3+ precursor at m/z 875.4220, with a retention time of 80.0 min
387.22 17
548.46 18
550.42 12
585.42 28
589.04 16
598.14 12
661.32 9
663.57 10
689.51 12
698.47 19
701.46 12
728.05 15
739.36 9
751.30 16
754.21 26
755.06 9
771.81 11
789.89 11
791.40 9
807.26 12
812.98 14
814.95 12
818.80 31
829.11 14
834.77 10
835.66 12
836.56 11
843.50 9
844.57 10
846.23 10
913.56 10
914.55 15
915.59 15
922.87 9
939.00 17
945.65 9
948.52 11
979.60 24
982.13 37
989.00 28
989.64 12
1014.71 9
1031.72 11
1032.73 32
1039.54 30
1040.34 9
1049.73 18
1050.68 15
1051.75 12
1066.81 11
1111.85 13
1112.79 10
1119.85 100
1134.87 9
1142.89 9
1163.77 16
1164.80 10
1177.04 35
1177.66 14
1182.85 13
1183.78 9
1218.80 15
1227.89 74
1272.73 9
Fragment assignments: y(18)²⁺ at 1119.85, y(20)²⁺ at 1227.89, y(19)²⁺ at 1177.04, y(20)³⁺ at 818.80, y(16)²⁺ at 989.00, y(8) at 979.60, y(4) at 548.46, b(4) at 387.22, y(12)²⁺ at 728.05, y(9) at 1066.81, y(5) at 663.57, y(15)²⁺ at 945.65, y(6) at 791.40
Hits:
- AVTDC(+57.02)TSNFC(+71.04)LFQSTSKDLLFR, fairly high
Mods: carbamidomethylation on C5 and propionamide on C10
Chemical formula: C114H178N30O37S2
Monoisotopic mass: 2623.2411 Da
Share of listed intensity explained: 35%
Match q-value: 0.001
Stretches of unproven order: A1-V2, C5-T6, N8-C10, L11-Q13, T15-S16, L19-R22

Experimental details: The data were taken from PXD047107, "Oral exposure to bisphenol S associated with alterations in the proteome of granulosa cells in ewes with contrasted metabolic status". Source species: Ovis aries. The sample: strain: Ile-de-France; material: granulosa cells from preovulatory follicles; fraction: gel band 1. Cleaved with trypsin. Mass spectrometer: LTQ Orbitrap Velos. Fragment m/z values are accurate only to about 0.5.